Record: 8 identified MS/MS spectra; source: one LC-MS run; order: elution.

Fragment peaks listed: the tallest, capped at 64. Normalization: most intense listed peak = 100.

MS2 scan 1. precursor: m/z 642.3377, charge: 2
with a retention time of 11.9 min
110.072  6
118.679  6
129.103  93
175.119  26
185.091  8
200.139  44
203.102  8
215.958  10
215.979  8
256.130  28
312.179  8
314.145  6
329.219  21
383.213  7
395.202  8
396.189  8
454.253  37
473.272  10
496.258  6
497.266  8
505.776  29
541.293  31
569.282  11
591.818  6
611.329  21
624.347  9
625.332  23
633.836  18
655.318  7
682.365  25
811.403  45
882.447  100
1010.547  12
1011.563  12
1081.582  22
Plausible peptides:
#1 TTAKAELDAAHR, probability 0.99
Mods: none | Error: -1.6 ppm | Stretches of unproven order: none
Fragment annotation: 882.447 y8 | 811.403 y7 | 200.139 int AK | 454.253 y4 | 541.293 y10++ | 505.776 y9++ | 256.130 b3-H2O | 175.119 y1 | 682.365 y6 | 1081.582 y10 | 1010.547 y9 | 569.282 y5 | 473.272 b5 | 185.091 b2-H2O | 312.179 y2 | 497.266 y9-NH3++ | 203.102 b2 | 383.213 y3 | 591.818 y11++ | 110.072 Imm-H

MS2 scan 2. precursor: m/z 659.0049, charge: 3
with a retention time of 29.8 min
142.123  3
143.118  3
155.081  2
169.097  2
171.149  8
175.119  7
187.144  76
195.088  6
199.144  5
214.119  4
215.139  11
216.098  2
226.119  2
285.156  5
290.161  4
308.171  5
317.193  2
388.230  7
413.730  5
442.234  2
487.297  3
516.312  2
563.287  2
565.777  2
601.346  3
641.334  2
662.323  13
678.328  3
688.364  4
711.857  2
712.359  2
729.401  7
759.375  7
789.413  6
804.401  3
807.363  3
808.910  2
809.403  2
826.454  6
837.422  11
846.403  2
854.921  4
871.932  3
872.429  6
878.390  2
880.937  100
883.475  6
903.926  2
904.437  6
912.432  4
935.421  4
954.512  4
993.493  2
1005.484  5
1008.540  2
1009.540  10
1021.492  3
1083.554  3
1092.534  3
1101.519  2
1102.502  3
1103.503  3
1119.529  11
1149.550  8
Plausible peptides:
#1 TISGVYRDEAGPAGNVAAAR, probability 0.99
Mods: none | Error: +0.5 ppm | Stretches of unproven order: T1-I2, Y6-D8, A13-G14
Fragment annotation: 880.937 y18++ | 187.144 a2 | 215.139 b2 | 837.422 y17++ | 1149.550 b11 | 175.119 y1 | 729.401 y8 | 388.230 y4 | 759.375 y15++ | 872.429 y18-NH3++ | 826.454 y9 | 883.475 y10 | 413.730 y9++ | 285.156 int NVA | 954.512 y11 | 214.119 int NV | 487.297 y5 | 601.346 y6 | 1083.554 y12 | 871.932 y18-H2O++ | 1092.534 b10 | 1021.492 b9 | 226.119 int AGP | 155.081 int GP | 808.910 y16++ | 317.193 y3 | 169.097 int PA | 641.334 y7-NH3

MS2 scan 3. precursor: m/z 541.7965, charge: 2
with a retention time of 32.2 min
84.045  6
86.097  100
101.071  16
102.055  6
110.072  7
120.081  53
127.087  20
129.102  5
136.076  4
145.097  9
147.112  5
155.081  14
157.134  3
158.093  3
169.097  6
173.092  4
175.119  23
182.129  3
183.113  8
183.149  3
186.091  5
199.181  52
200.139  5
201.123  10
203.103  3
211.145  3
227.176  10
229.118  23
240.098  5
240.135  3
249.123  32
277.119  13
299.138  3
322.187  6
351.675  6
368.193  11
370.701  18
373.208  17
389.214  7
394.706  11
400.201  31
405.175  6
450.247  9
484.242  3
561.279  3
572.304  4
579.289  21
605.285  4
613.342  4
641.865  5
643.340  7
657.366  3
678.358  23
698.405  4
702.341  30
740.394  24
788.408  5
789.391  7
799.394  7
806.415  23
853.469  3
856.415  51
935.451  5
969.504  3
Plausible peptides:
#1 IIGPPTDVDR, probability 0.99
Mods: none | Error: +1.5 ppm | Stretches of unproven order: T6-D7, V8-D9
Fragment annotation: 86.097 Imm-L/I | 199.181 a2 | 856.415 y8 | 400.201 y7++ | 702.341 y6 | 175.119 y1 | 227.176 b2 | 389.214 y3 | 799.394 y7 | 351.675 y6++ | 605.285 y5 | 969.504 y9 | 158.093 y1-NH3

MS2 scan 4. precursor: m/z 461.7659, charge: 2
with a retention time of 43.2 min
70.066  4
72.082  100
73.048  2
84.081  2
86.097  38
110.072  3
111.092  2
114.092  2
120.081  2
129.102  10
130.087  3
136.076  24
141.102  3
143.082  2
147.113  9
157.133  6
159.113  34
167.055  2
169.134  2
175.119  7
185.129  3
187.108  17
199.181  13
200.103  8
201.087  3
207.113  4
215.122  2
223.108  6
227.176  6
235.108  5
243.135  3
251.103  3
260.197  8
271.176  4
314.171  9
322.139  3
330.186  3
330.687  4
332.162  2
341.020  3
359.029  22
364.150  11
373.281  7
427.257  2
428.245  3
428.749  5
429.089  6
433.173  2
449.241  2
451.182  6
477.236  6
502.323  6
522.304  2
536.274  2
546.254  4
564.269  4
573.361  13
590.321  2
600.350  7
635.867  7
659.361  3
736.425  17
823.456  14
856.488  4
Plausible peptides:
#1 VSYAELLK, probability 0.99
Mods: none | Error: +0.1 ppm | Stretches of unproven order: none
Fragment annotation: 72.082 Imm-V | 86.097 Imm-L/I | 159.113 a2 | 136.076 Imm-Y | 187.108 b2 | 736.425 y6 | 823.456 y7 | 199.181 int LL-CO | 573.361 y5 | 364.150 int YAE | 129.102 y1-H2O | 314.171 int AEL | 147.113 y1 | 260.197 y2 | 373.281 y3 | 451.182 int SYAE | 477.236 int YAEL | 502.323 y4 | 227.176 int LL | 223.108 int SY-CO | 235.108 int YA | 207.113 int YA-CO | 201.087 int AE | 130.087 y1-NH3 | 322.139 int SYA | 243.135 int EL | 251.103 int SY | 84.081 Imm-K-NH3 | 332.162 b3-H2O | 427.257 int AELL

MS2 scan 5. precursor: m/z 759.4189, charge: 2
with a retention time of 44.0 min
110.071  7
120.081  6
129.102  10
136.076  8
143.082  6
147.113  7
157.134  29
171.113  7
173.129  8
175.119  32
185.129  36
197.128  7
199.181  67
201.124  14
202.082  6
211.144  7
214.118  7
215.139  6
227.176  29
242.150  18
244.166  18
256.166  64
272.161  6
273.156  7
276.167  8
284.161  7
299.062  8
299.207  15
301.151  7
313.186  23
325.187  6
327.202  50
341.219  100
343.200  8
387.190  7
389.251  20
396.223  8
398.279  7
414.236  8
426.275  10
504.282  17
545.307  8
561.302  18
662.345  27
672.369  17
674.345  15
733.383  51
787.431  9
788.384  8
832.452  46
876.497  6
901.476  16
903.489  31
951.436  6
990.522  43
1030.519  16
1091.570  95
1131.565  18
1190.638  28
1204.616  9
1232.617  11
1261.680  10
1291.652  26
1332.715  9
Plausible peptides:
#1 ILSGGVDSTALYPPK, probability 0.90
Mods: none | Error: +6.3 ppm | Stretches of unproven order: G4-L11
Fragment annotation: 341.219 y3 | 199.181 a2 | 227.176 b2 | 1291.652 y13 | 244.166 y2 | 504.282 y4 | 129.102 y1-H2O | 1204.616 y12 | 136.076 Imm-Y | 214.118 int GGV | 301.151 int SGGV | 147.113 y1 | 202.082 int SGG
Probably co-isolated: AIAAVTSAVATGDLTR, 2+, precursor 758.92. Ions: 175.119 y1 | 185.129 b2 | 256.166 b3 | 276.167 y2 | 327.202 b4 | 389.251 y3 | 426.275 b5 | 561.302 y5 | 662.345 y6 | 733.383 y7 | 832.452 y8 | 903.489 y9 | 990.522 y10 | 1091.570 y11 | 1190.638 y12 | 1261.680 y13 | 1332.715 y14

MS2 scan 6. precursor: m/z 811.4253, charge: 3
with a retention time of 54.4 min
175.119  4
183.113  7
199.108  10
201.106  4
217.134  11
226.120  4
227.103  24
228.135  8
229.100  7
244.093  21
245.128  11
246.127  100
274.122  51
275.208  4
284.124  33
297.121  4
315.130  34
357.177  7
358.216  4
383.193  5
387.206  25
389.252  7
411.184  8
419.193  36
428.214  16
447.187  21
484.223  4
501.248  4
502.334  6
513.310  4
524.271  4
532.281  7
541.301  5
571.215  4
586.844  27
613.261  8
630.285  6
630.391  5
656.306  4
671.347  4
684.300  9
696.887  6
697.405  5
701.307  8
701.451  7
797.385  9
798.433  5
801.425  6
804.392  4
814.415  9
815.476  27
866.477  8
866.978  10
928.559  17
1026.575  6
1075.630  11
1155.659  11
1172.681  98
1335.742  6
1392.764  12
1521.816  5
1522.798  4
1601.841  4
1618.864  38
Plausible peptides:
#1 C[Carbamidomethyl]LLNEALPEGYPFINAQLNKK, probability 0.99
Mods: carbamidomethylation on C1 | Error: -1.2 ppm | Stretches of unproven order: C1-L2, E5-A6, N15-A16
Fragment annotation: 246.127 a2 | 1172.681 y10 | 274.122 b2 | 1618.864 y14 | 315.130 int NEA | 284.124 int PEG | 586.844 y10++ | 815.476 y7 | 387.206 b3 | 227.103 int PE | 244.093 int NE | 447.187 int PEGY | 928.559 y8 | 428.214 int LNEA | 1392.764 y12 | 1075.630 y9 | 217.134 int PF-CO | 245.128 int PF | 1155.659 y10-NH3 | 866.978 y15++ M+1 | 199.108 int PE-CO | 684.300 b6-NH3 | 814.415 b7 | 797.385 b7-NH3 | 613.261 b5-NH3 | 866.477 y15++ | 228.135 int LN | 357.177 int LNE | 389.252 y3 | 502.334 y4 | 1335.742 y11 | 801.425 y14-NH3++ | 696.887 y12++ | 1521.816 y13 | 630.391 y5 | 1601.841 y14-NH3 | 501.248 b4 | 297.121 int NEA-H2O | 671.347 int PFINAQ | 484.223 b4-NH3 | 275.208 y2 | 358.216 int PFI

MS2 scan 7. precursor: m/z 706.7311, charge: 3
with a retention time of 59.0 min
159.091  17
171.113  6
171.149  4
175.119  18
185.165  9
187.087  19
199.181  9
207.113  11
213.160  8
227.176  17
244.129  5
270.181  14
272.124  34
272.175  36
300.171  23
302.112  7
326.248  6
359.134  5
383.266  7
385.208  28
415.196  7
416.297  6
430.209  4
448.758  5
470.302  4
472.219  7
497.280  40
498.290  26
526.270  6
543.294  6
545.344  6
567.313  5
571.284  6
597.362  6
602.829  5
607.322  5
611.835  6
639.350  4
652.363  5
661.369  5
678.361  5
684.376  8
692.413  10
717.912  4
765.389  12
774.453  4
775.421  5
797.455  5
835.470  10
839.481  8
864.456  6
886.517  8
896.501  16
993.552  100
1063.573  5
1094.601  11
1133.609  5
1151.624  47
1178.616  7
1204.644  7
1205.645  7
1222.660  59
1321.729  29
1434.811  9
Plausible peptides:
#1 LWDGVLLVAGTPGFFELKR, probability 0.99
Mods: none | Error: +1.9 ppm | Stretches of unproven order: L1-W2, L17-K18
Fragment annotation: 993.552 y8 | 1151.624 y10 | 497.280 y8++ | 272.175 a2 | 272.124 int DGV | 1321.729 y12 | 385.208 int DGVL | 300.171 b2 | 175.119 y1 | 159.091 Imm-W | 227.176 int LL | 896.501 y7 | 270.181 int GVL | 1094.601 y9 | 692.413 y5 | 199.181 int LL-CO | 185.165 int VL-CO | 1434.811 y13 | 684.376 b6 | 213.160 int VL | 839.481 y6 | 383.266 int GVLL | 1205.645 y11-NH3 | 1204.644 y11-H2O | 415.196 b3 | 472.219 b4 | 302.112 int WD | 416.297 y3 | 571.284 b5 | 543.294 a5 | 611.835 y11++ | 171.113 int VA | 545.344 y4 | 797.455 b7 | 567.313 y10-H2O++ | 1133.609 y10-H2O | 359.134 int WDG | 652.363 y12-H2O++ | 602.829 y11-H2O++ | 661.369 y12++ | 448.758 y7++ | 774.453 y14++ | 717.912 y13++
Probably co-isolated: VVNAAGEAVLEQAVSAGDIFR, 3+, precursor 706.04. Ions: 607.322 y5 | 678.361 y6 | 765.389 y7 | 864.456 y8

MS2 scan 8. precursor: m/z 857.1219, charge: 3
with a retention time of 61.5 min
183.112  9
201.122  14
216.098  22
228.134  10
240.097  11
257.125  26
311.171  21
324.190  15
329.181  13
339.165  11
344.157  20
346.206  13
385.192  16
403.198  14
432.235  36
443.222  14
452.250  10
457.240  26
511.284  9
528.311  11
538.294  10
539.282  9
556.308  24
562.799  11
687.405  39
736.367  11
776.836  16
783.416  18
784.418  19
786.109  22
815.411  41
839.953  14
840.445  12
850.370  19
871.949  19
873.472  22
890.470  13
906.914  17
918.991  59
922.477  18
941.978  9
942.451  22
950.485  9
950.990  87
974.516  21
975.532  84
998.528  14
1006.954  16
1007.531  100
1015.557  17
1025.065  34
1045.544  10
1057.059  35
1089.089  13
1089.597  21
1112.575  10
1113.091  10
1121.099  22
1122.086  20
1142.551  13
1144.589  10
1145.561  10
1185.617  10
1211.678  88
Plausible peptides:
#1 LSQQVLGTLGTVARPSGM[Oxidation]PIDAWR, probability 0.90
Mods: oxidation on M18 | Error: -1.7 ppm | Stretches of unproven order: L1-S2, G10-T11, V12-D21, A22-R24
Fragment annotation: 1007.531 y19++ | 950.990 y18++ | 975.532 y19-CH4SO++ | 918.991 y18-CH4SO++ | 815.411 y15++ | 432.235 y3 | 1057.059 y20++ | 1025.065 y20-CH4SO++ | 457.240 b4 | 556.308 b5 | 1121.099 y21++ | 1089.597 y21-CH4SO++ M+1 | 311.171 b3-H2O | 344.157 int SQQ | 871.949 y16++ | 922.477 y17++ | 783.416 y15-CH4SO++ | 998.528 y19-H2O++ | 201.122 b2 | 839.953 y16-CH4SO++ | 443.222 int SQQV | 1089.089 y21-CH4SO++ | 329.181 b3 | 528.311 a5 | 736.367 y13++ | 1112.575 y21-NH3++ | 538.294 b5-H2O | 941.978 y18-H2O++ | 539.282 b5-NH3 | 183.112 b2-H2O

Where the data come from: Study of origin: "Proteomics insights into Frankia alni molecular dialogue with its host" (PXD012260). The sample was prepared from Frankia alni ACN14a. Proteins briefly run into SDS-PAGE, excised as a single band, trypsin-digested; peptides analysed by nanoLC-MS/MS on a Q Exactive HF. Sample conditions: strain: ACN14a. Protein digestion was performed with trypsin.